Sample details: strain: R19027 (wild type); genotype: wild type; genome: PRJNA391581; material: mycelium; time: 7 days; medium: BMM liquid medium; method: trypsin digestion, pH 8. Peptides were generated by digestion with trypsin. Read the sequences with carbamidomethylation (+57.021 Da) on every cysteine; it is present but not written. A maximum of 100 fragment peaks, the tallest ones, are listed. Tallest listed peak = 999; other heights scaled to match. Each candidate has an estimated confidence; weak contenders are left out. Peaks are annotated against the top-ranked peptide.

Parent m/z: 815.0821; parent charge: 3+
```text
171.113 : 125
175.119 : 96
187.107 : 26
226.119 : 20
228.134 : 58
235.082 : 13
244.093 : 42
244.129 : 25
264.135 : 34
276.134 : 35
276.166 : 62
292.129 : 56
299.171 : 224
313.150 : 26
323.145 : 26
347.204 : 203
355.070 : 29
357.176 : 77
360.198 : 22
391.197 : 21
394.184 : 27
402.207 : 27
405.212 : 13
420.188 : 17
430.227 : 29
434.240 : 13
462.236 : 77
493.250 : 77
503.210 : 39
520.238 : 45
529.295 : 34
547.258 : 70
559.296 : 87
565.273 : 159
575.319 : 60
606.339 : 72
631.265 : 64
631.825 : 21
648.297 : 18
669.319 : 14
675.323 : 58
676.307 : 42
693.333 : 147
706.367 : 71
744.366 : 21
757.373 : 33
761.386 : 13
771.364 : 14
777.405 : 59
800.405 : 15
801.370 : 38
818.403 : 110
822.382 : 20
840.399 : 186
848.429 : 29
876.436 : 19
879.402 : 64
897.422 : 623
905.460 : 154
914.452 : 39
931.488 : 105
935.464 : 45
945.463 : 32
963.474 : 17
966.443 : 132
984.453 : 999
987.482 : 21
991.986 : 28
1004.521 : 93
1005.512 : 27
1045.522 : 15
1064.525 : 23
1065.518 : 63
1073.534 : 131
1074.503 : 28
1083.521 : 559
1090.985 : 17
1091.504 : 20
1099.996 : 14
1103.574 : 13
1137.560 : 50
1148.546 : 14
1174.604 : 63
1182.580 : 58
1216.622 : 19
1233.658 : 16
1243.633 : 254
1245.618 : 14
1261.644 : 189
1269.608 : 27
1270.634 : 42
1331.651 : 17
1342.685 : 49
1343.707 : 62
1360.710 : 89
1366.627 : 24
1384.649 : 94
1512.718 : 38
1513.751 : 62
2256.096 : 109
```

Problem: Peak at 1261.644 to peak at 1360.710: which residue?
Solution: The observed gap, 99.066, agrees with the residue mass of valine (V), 99.068.

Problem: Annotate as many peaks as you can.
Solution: y(1) at 175.119; y(2) at 276.166; y(3) at 347.204; y(4) at 565.273; y(5) at 693.333; y(6) at 840.399; y(7) at 897.422; y(8) at 984.453; y(9) at 1083.521; y(10) at 1182.580; y(12) at 1384.649; b(2) at 171.113; b(3) at 299.171; b(4) at 462.236; b(5) at 575.319; b(7) at 818.403; b(8) at 931.488; b(10) at 1174.604; b(11) at 1261.644; b(12) at 1360.710; y(4)-H2O at 547.258; y(5)-H2O at 675.323; y(5)-NH3 at 676.307; y(6)-H2O at 822.382; y(7)-H2O at 879.402; y(8)-H2O at 966.443; y(9)-H2O at 1065.518; y(12)-H2O at 1366.627; y(18)-NH3++ at 1064.525; y(19)-NH3 at 2256.096; b(7)-NH3 at 801.370; b(11)-H2O at 1243.633; a(4) at 434.240; internal SV at 187.107; internal VQ at 228.134; internal NE at 244.093; internal KD at 244.129; internal QY-CO at 264.135; internal FQ at 276.134; internal QY at 292.129; internal LNE at 357.176; internal VQY at 391.197; internal QYL at 405.212; internal SGFQ at 420.188; internal KDSV at 430.227; internal YLNE at 520.238

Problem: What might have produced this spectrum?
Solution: AVQYLNEIKDSVVSGFQW[Dioxidation]ATR
Confidence: very likely

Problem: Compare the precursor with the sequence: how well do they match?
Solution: We calculate m/z 815.0799, so the error is +2.7 ppm.